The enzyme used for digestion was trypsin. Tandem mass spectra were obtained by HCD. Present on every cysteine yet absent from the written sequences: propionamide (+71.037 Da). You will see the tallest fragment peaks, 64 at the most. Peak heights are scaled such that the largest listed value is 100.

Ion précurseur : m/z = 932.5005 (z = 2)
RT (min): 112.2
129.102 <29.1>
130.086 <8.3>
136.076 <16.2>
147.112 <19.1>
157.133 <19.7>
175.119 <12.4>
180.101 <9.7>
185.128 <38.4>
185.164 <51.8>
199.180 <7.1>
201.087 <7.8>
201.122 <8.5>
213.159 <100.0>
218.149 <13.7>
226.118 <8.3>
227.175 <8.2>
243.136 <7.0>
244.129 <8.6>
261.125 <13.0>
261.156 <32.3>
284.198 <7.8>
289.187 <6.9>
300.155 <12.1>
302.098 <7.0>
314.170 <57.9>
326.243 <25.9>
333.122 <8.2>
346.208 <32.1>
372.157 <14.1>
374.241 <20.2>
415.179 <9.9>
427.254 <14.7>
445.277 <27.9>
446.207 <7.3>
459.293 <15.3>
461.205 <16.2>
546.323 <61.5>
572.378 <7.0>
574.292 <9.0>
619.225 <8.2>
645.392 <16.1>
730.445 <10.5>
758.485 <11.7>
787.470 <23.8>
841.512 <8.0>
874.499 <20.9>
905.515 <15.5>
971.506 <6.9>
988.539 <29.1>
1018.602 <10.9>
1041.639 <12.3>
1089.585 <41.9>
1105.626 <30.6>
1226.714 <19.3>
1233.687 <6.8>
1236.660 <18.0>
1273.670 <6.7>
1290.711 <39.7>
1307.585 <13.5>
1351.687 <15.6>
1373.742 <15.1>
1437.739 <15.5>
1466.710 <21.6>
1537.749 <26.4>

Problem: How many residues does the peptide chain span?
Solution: 17 residues.

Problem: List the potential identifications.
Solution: IAELM[+15.9949]GQSLM[+15.9949]LVTALNK [0.99]

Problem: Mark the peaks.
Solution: 546.323 is y5, 314.170 is b3, 1290.711 is y12, 185.128 is b2, 261.156 is y2, 1105.626 is y10, 129.102 is y1-H2O, 445.277 is y4, 374.241 is y3, 157.133 is a2, 1226.714 is y12-CH4SO, 147.112 is y1, 461.205 is AELM[+15.9949] internal, 645.392 is y6, 905.515 is y8, 1437.739 is y13, 1373.742 is y13-CH4SO, 427.254 is b4, 758.485 is y7, 1018.602 is y9, 574.292 is b5, 244.129 is y2-NH3, 130.086 is y1-NH3, 333.122 is M[+15.9949]GQ internal, 841.512 is y8-CH4SO, 446.207 is LM[+15.9949]GQ internal, 1233.687 is y11, 1273.670 is y12-NH3

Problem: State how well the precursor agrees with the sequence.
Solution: The calculated m/z is 932.4996, so the error is +1.0 ppm.

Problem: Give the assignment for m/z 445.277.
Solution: The ion at m/z 445.277 is y4, corresponding to the last 4 residues (ALNK), charge 1+.